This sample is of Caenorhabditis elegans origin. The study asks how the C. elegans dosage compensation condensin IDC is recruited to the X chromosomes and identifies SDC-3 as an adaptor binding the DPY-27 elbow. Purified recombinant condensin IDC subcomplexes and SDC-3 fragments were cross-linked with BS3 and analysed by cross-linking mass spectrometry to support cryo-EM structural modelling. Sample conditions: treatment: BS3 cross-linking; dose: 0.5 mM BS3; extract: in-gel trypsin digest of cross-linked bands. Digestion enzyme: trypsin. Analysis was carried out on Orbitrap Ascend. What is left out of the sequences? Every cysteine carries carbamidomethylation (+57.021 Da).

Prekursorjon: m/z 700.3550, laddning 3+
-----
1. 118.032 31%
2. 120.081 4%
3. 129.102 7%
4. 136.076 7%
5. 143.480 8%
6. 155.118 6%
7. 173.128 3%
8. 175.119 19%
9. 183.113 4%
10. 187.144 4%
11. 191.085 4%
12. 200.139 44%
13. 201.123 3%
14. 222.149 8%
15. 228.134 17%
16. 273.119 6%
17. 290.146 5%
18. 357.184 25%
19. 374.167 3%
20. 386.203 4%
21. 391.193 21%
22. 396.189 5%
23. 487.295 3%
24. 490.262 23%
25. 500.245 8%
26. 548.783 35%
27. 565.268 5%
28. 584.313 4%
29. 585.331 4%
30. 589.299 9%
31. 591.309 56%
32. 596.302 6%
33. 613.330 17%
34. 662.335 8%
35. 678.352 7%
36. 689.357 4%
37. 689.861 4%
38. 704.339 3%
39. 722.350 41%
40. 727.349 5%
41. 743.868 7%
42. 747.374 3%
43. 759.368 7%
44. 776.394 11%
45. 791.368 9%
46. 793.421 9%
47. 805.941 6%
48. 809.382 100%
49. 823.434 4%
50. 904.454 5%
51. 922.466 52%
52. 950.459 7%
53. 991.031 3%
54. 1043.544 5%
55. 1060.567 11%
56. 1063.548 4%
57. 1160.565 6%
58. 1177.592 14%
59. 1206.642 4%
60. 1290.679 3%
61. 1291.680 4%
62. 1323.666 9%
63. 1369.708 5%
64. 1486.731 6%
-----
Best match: no reliable match